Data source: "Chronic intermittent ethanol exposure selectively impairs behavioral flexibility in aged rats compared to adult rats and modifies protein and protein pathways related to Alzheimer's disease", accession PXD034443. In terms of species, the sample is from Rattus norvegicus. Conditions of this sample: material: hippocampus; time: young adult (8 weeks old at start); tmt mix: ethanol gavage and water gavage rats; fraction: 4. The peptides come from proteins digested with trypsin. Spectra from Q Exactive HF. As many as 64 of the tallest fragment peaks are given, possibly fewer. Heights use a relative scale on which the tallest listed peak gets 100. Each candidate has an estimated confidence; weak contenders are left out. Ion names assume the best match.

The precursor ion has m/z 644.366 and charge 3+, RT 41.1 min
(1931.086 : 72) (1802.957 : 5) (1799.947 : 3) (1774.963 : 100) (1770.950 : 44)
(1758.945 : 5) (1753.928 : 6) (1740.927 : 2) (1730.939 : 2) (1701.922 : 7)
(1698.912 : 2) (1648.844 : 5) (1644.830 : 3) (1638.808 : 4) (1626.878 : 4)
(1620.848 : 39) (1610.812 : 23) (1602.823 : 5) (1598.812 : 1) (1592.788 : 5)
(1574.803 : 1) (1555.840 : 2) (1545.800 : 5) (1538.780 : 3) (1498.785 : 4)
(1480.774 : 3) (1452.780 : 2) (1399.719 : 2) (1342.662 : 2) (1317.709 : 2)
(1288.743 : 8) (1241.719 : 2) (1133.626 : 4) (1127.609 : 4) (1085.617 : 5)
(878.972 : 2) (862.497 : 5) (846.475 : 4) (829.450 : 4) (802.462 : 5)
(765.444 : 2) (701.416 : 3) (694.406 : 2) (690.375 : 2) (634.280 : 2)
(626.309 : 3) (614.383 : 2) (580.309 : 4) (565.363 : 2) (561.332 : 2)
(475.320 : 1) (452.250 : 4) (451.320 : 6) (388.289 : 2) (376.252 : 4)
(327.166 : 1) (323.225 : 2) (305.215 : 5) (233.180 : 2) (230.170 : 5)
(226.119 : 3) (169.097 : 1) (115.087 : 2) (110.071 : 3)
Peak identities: [(305.215, "whole tag"), (376.252, "b1"), (451.320, "y1"), (561.332, "b3"), (614.383, "y2"), (690.375, "b4"), (701.416, "y3"), (802.462, "y4"), (829.450, "b5-NH3"), (846.475, "b5"), (1085.617, "y7"), (1241.719, "y8"), (1317.709, "b10"), (1452.780, "a11"), (1480.774, "b11"), (1555.840, "y11"), (1931.086, "parent")]
Call: (tmtpro)-AGQERPSVTSYK(tmtpro) (highly likely, 90%)
Modifications: a TMTpro tag on the N-terminus and a TMTpro tag on K12
Elemental formula: C72[13C]14H141N19[15N]4O26
Calculated mass: 1930.0769 Da
Intensity explained: 26%
Bonds covered: 8 of 11
Protein match: Anaphase promoting complex subunit 7 (Anapc7, D3ZIT4)
Stretches of unproven order: G2-Q3, P6-V8